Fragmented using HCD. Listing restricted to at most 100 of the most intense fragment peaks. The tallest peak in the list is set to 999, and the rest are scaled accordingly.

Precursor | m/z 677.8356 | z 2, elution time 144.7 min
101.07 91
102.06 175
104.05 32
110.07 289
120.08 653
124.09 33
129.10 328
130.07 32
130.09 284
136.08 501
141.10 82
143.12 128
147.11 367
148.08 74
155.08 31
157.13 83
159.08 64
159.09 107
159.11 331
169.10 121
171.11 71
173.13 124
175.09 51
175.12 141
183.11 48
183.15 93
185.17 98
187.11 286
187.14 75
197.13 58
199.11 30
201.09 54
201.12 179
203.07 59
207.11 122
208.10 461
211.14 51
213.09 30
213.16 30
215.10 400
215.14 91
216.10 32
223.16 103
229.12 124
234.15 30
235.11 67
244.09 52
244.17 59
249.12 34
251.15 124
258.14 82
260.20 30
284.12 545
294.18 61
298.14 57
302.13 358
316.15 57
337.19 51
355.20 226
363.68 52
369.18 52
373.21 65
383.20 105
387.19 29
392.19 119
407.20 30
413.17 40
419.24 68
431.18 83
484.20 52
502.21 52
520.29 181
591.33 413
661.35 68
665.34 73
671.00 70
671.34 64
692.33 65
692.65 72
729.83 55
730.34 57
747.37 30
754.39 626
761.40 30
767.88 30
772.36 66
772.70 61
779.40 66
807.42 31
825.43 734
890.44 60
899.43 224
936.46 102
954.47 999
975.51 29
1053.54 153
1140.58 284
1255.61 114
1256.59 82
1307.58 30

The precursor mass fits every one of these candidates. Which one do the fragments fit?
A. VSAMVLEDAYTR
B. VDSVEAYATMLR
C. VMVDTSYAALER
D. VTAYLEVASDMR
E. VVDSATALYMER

Result: B, VDSVEAYATMLR. Counting the matched b and y ions gives 4 for A, 12 for B, 2 for C, 3 for D and 3 for E.

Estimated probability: 0.99
Peak annotations:
  102.06 Imm-E
  104.05 Imm-M
  136.08 Imm-Y
  175.12 y1
  187.11 a2
  201.09 EA internal
  201.12 VE-CO internal
  203.07 DS internal
  207.11 AY-CO internal
  215.10 b2
  229.12 VE internal
  235.11 AY internal
  284.12 b3-H2O
  298.14 SVE-H2O internal
  302.13 b3
  316.15 SVE internal
  383.20 b4-H2O
  387.19 SVEA internal
  419.24 y3
  431.18 DSVE internal
  520.29 y4
  591.33 y5
  754.39 y6
  807.42 y7-H2O
  825.43 y7
  936.46 y8-H2O
  954.47 y8
  1053.54 y9
  1140.58 y10
  1255.61 y11